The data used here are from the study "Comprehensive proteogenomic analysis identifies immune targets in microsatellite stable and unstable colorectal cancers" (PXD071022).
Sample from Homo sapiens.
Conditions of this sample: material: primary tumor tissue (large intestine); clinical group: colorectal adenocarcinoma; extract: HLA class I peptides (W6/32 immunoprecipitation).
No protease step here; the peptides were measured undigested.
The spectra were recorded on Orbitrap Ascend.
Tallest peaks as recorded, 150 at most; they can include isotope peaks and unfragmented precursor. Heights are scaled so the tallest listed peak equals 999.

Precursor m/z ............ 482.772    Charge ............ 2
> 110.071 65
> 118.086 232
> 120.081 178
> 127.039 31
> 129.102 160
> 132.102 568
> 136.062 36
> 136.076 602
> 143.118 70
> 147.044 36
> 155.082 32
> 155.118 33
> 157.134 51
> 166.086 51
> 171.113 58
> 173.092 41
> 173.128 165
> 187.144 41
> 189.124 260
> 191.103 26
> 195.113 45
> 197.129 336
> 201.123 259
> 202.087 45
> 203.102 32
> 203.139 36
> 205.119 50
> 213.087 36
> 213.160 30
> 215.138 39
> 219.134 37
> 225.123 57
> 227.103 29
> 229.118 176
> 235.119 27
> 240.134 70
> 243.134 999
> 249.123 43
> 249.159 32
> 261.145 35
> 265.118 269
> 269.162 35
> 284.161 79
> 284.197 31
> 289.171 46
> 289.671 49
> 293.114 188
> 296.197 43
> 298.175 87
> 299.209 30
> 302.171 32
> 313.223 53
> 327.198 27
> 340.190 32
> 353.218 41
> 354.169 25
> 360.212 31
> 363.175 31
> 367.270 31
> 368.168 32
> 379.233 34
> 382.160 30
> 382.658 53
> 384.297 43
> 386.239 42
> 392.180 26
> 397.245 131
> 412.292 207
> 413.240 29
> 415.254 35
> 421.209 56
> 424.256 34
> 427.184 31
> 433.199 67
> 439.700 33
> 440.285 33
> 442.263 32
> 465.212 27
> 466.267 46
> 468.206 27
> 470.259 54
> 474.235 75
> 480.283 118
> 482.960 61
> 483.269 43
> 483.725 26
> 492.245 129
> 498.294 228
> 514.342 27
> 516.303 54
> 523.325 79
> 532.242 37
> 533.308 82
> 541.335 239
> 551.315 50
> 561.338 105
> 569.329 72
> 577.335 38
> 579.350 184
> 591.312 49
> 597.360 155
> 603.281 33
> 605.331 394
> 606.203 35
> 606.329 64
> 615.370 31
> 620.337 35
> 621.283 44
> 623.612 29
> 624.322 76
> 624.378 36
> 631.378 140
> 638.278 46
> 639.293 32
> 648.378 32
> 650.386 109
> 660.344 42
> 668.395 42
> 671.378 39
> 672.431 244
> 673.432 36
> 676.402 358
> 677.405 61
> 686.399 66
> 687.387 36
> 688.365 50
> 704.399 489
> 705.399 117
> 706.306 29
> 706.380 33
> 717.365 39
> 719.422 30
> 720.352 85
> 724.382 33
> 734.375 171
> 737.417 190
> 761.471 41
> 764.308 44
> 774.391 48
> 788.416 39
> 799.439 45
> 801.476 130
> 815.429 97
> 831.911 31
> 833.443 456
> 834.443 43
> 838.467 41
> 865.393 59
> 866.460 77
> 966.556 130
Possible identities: {"YEKALVEL": "99%"}
Modifications: none
Formula: C45H73N9O14
Theoretical neutral mass: 963.5277 Da
Matched intensity: 42%
Bonds covered: 7 of 7
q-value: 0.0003
Neutral mass: 963.529 Da
Order not fixed by the main ion series: none
Peak labels: y1 at 132.102 | y2 at 261.145 | y3 at 360.212 | y6 at 672.431 | y7 at 801.476 | b2 at 293.114 | b3 at 421.209 | b4 at 492.245 | b5 at 605.331 | b6 at 704.399 | b7 at 833.443 | y2-H2O at 243.134 | b4-H2O at 474.235 | b7-H2O at 815.429 | a2 at 265.118 | a5 at 577.335 | a6 at 676.402 | internal ALV at 284.197 | internal KAL at 313.223 | internal KALV at 412.292 | internal ALVE at 413.240 | internal EKAL at 442.263 | immonium Y at 136.076 | b5 isotope at 606.329 | y6 isotope at 673.432 | a6 isotope at 677.405 | b6 isotope at 705.399 | b7 isotope at 834.443